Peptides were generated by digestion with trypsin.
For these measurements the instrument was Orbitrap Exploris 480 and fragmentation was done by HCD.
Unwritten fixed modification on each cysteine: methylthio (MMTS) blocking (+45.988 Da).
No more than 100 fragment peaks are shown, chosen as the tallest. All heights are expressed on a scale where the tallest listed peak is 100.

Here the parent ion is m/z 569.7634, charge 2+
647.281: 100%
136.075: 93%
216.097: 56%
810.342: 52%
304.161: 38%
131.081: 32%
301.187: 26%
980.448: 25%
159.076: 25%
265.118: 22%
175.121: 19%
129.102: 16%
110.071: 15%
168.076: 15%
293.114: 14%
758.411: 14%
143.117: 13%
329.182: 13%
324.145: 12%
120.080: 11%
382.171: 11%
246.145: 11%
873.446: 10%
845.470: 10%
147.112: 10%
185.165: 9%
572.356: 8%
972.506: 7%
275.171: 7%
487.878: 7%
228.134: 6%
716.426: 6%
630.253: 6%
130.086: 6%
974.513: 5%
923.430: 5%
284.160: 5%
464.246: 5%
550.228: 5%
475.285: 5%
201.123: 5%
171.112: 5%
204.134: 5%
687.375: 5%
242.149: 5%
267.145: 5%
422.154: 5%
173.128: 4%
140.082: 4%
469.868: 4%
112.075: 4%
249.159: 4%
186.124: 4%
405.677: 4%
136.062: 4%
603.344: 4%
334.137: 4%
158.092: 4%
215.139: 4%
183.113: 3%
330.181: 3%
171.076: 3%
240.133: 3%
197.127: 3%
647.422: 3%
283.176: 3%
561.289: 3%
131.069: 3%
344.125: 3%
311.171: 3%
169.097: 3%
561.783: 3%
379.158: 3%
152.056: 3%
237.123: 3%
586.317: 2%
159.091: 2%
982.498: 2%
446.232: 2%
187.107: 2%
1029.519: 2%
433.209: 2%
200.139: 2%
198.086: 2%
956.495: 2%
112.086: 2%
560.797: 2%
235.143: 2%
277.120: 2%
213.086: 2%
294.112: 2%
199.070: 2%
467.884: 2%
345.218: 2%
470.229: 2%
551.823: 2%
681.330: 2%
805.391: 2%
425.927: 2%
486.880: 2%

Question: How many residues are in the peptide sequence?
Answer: 10 residues.

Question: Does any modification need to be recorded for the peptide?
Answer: No, none.

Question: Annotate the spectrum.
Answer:
  175.12 y1
  304.16 y2
  550.23 y4
  647.28 y5
  324.15 y5++
  810.34 y6
  405.68 y6++
  923.43 y7
  980.45 y8
  159.08 b2
  216.10 b3
  329.18 b4
  158.09 y1-NH3
  630.25 y5-NH3
  198.09 b3-H2O
  311.17 b4-H2O
  131.08 a2
  301.19 a4
  143.12 int. GL-CO
  171.11 int. GL
  242.15 int. AGL
  344.13 int. PMD
  112.09 imm. R-NH3
  136.08 imm. Y

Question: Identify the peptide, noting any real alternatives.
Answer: SAGLYPMDER (0.99)

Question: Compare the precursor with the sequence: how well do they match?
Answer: The calculated m/z comes out at 569.7635, for an error of -0.2 ppm.

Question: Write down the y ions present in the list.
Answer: y1, y2, y4, y5, y6, y7 and y8.